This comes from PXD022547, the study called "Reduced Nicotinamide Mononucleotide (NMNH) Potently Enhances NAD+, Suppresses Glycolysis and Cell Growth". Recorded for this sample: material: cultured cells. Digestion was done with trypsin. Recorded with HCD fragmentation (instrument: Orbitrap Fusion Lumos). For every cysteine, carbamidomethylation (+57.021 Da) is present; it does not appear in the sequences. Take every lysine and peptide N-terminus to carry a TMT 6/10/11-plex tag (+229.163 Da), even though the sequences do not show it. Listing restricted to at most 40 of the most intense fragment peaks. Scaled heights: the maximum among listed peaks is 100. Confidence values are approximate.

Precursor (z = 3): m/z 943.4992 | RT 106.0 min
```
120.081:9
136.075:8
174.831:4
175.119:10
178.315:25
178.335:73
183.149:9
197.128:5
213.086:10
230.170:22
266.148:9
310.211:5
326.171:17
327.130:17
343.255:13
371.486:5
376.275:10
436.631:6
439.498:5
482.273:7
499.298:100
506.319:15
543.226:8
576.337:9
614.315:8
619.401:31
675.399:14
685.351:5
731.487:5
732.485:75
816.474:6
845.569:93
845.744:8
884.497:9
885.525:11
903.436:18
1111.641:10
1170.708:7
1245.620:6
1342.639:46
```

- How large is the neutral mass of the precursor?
  2827.476 Da = 3 × (m/z − 1.00728).

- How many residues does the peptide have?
  Residues: 23.

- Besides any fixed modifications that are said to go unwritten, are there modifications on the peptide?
  None to report.

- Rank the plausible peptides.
  LYILLPLDCGVPDNLSMADPNIR
Match probability: 0.99

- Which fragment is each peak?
  175.119 y1
499.298 y4
903.436 y8
1342.639 y12
343.255 b1
506.319 b2
619.401 b3
732.485 b4
845.569 b5
482.273 y4-NH3
197.128 internal VP
213.086 internal PD
326.171 internal PLD
327.130 internal PDN
543.226 internal PLDCG
136.075 Imm-Y
230.170 cleaved tag

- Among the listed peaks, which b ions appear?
  b1, b2, b3, b4 and b5.

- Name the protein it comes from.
  Stimulator of interferon genes protein (STING1, Q86WV6), residues 198 to 220.

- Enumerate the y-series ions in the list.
  y1, y4, y8 and y12.

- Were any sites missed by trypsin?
  No, none.